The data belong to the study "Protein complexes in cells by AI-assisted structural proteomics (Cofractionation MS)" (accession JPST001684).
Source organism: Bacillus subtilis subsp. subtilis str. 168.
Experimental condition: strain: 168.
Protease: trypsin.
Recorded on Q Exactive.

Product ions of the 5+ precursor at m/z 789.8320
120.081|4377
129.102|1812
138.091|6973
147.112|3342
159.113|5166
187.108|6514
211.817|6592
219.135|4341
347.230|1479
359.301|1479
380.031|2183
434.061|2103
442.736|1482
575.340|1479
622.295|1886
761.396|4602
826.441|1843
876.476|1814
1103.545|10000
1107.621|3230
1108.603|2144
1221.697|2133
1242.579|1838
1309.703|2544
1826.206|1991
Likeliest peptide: HMIRTLMIETPSVPGNLGRVATAIGLLGGDIGEVETVK
Confidence: 60%
Measured neutral mass: 3944.124 Da
Labelled peaks: y1-H2O+ = 129.102, y1+ = 147.112, y3+ = 347.230, y5+ = 575.340, y7+ = 761.396, y11+ = 1103.545